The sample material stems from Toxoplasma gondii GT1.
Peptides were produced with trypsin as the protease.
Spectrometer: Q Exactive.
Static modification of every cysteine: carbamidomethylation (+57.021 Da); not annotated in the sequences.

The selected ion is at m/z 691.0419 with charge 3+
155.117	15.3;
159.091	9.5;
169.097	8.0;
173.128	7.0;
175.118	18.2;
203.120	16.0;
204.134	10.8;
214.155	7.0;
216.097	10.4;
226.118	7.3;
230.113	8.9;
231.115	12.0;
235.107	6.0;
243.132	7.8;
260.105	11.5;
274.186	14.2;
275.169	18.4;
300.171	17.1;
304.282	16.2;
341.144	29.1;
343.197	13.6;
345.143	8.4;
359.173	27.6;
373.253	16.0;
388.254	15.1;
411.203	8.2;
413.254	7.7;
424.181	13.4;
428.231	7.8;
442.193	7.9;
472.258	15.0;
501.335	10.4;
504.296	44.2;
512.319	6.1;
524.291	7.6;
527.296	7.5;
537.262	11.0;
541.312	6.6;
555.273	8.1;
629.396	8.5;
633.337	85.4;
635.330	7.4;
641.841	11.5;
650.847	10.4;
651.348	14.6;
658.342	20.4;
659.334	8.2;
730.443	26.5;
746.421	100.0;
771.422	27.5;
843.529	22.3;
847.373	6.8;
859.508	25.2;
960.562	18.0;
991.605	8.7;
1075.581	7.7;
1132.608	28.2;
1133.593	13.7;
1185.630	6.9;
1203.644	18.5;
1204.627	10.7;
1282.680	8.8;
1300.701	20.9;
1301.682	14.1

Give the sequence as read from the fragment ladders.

The precursor is at m/z 691.0419, its charge is 3+, and its neutral mass is 2070.104 Da.

Reading from the C-terminal end, the y series starts at water plus a proton (19.018):
y1 175.118: +156.100 = R
y2 274.186: +99.068 = V
y3 373.253: +99.067 = V
y4 504.296: +131.043 = M
y5 633.337: +129.041 = E
y6 746.421: +113.084 = L/I
y7 859.508: +113.087 = L/I
y8 960.562: +101.054 = T
y9 1075.581: +115.019 = D
y10 1132.608: +57.027 = G
y11 1203.644: +71.036 = A
y12 1300.701: +97.057 = P
Beyond the last y ion, up to the whole peptide (MH+): 770.41 = a gap, left open

b series, reading in from the N-terminus, initial value a proton (1.007):
b2 231.115: +230.108 = perhaps E + T, or M + V (order unknown)
b3 359.173: +128.058 = Q
b4 472.258: +113.085 = L/I
b5 658.342: +186.084 = W
b6 771.422: +113.080 = L/I

The steps fix <gap 230.108>QLWLPAGDTLLEMVVR, where a mass stands for residues that they leave open. Read L as L or I.

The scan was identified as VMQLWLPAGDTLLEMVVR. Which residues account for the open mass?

230.108 = VM (calculated 230.109)
Whole peptide: calculated 2070.101 Da, measured 2070.104.

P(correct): 0.99
Annotated peaks: W immonium 159.091 | int(PA) 169.097 | y1 175.118 | a2 203.120 | int(PAG) 226.118 | b2 231.115 | int(LE) 243.132 | int(MQ) 260.105 | y2 274.186 | int(LW) 300.171 | int(PAGD) 341.144 | int(AGDT) 345.143 | b3 359.173 | y3 373.253 | int(LWL) 413.254 | int(QLW) 428.231 | int(PAGDT) 442.193 | b4 472.258 | y4 504.296 | int(QLWL) 541.312 | int(PAGDTL) 555.273 | y5 633.337 | y12-H2O^2+ 641.841 | y12^2+ 650.847 | y12^2+ isotope 651.348 | b5 658.342 | y6 746.421 | b6 771.422 | y7 859.508 | y8 960.562 | y9 1075.581 | y10 1132.608 | y11-H2O 1185.630 | y11 1203.644 | y12-H2O 1282.680 | y12 1300.701
Likely also present: GDFSQESINTFLTQLLAGK [z=3] - y2 204.134 | y3 275.169 | y4 388.254 | y5 501.335 | y6 629.396 | y7 730.443 | y8 843.529